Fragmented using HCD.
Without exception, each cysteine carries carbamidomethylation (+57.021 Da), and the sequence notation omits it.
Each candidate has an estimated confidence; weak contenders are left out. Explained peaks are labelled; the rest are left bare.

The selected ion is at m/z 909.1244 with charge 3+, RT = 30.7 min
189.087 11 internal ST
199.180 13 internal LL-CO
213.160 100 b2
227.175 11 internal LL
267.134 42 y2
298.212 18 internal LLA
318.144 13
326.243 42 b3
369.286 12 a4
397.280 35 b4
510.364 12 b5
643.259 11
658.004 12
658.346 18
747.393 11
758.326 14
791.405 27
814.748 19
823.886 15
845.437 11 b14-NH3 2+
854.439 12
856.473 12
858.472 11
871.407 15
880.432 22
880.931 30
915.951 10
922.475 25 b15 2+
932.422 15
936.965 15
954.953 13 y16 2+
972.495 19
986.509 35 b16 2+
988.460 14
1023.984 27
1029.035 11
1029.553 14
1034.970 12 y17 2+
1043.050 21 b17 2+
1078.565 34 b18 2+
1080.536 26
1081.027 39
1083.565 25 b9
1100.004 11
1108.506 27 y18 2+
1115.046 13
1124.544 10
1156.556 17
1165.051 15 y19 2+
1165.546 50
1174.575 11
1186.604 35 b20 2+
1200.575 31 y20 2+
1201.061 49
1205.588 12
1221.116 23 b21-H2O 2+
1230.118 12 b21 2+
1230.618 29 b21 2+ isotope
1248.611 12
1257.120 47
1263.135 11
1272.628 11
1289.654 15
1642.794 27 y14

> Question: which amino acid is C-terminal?
Phenylalanine, written F.

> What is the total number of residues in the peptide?
23 amino acid residues.

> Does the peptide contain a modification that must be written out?
None.

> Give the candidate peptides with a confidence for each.
VLLALFCHEPCRPLHQLATDSTF
Confidence: very strong

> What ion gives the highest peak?
The signal at m/z 213.160 corresponds to b2, namely the first 2 residues (VL), charge 1+.

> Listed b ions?
b2, b3, b4, b5, b9, b15, b16, b17, b18, b20 and b21.